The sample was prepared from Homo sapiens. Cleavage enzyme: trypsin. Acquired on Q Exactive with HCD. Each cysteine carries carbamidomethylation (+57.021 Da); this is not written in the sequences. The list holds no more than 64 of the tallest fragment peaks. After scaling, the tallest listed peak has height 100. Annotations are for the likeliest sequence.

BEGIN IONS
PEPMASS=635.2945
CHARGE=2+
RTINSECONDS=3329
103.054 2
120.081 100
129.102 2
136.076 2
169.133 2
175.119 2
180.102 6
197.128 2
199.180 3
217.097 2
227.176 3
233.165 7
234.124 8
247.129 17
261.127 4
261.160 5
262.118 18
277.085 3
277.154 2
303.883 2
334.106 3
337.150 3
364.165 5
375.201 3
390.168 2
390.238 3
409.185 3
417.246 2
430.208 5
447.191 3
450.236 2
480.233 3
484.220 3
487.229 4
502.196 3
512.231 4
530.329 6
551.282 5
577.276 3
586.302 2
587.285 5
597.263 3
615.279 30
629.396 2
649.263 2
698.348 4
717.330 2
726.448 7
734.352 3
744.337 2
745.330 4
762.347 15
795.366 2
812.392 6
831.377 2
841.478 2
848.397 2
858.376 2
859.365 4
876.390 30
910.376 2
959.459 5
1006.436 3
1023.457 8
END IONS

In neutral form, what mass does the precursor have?
First m/z − 1.00728, then × 2: 1268.574 Da.

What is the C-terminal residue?
Aspartate, i.e. D.

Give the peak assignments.
y2+ at 247.129, b2+ at 261.127, b3+ at 390.168, b4+ at 447.191, b6+ at 615.279, b7+ at 762.347, b8+ at 876.390, b9+ at 1023.457, b2-CH4SO+ at 197.128, b6-CH4SO+ at 551.282, b6-H2O+ at 597.263, b7-CH4SO+ at 698.348, b7-H2O+ at 744.337, b8-CH4SO+ at 812.392, b8-H2O+ at 858.376, b8-NH3+ at 859.365, b9-CH4SO+ at 959.459, b9-NH3+ at 1006.436, a6+ at 587.285, a7+ at 734.352, a8+ at 848.397, int FL-CO at 233.165, int FN-CO at 234.124, int FL at 261.160, int FN at 262.118, int M(ox)E at 277.085, int M(ox)EG at 334.106, int NFL at 375.201, int FNF at 409.185, int PAFN at 430.208, int PAFNF at 577.276, immonium F at 120.081

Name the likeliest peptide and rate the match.
IM(ox)EGPAFNFLD
Match confidence: 99%
Other possibilities: none in contention